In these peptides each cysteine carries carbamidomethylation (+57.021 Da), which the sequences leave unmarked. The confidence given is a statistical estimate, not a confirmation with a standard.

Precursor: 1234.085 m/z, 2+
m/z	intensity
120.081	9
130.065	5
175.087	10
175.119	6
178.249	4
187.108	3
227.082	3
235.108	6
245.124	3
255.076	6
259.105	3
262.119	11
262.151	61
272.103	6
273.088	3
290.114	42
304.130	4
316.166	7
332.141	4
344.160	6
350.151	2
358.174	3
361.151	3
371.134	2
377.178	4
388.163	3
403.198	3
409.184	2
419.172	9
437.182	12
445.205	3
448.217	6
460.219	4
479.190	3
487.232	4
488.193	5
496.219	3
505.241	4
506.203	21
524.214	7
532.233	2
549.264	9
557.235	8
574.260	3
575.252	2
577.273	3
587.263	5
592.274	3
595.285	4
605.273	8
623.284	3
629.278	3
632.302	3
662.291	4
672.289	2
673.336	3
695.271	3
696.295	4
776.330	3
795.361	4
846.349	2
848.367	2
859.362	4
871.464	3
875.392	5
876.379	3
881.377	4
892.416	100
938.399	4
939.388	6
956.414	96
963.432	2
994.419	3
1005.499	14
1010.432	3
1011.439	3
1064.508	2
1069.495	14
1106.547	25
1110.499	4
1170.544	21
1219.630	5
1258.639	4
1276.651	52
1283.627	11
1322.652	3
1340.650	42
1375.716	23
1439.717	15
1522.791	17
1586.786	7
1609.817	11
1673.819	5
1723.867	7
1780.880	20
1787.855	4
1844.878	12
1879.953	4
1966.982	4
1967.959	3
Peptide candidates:
1. SW[+15.9949]FSVGNSFVGLTIPYM[+15.9949]TADSR (moderate)
Neutral mass: 2466.155 Da
Labelled peaks:
y1: 175.119
y2: 262.151
y3: 377.178
y4: 448.217
y5: 549.264
y6: 696.295
y7: 859.362
y8: 956.414
y9: 1069.495
y10: 1170.544
y11: 1283.627
y12: 1340.650
y13: 1439.717
y14: 1586.786
y15: 1673.819
y16: 1787.855
y17: 1844.878
b2: 290.114
b3: 437.182
b4: 524.214
b5: 623.284
b8: 881.377
y2-NH3: 245.124
y5-NH3: 532.233
y6-CH4SO: 632.302
y7-CH4SO: 795.361
y8-CH4SO: 892.416
y8-H2O: 938.399
y8-NH3: 939.388
y9-CH4SO: 1005.499
y10-CH4SO: 1106.547
y11-CH4SO: 1219.630
y12-CH4SO: 1276.651
y12-H2O: 1322.652
y13-CH4SO: 1375.716
y14-CH4SO: 1522.791
y15-CH4SO: 1609.817
y16-CH4SO: 1723.867
y17-CH4SO: 1780.880
y18-CH4SO: 1879.953
y19-CH4SO: 1966.982
b2-H2O: 272.103
b3-H2O: 419.172
b4-H2O: 506.203
b5-H2O: 605.273
b6-H2O: 662.291
b7-H2O: 776.330
b9-H2O: 1010.432
a2: 262.119
a3: 409.184
a4: 496.219
a5: 595.285
SV internal: 187.108
FS internal: 235.108
GNS internal: 259.105
W[+15.9949]F internal: 350.151
SVGN internal: 358.174
PYM[+15.9949]TAD internal: 695.271
imm(F): 120.081
b9-H2O 13C: 1011.439

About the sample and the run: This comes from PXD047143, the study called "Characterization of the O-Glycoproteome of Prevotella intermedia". The material is from Prevotella intermedia ATCC 25611 = DSM 20706. Sample conditions: strain: ATCC 25611. The proteins underwent trypsin digestion. Note that the instrument was Orbitrap Fusion Lumos.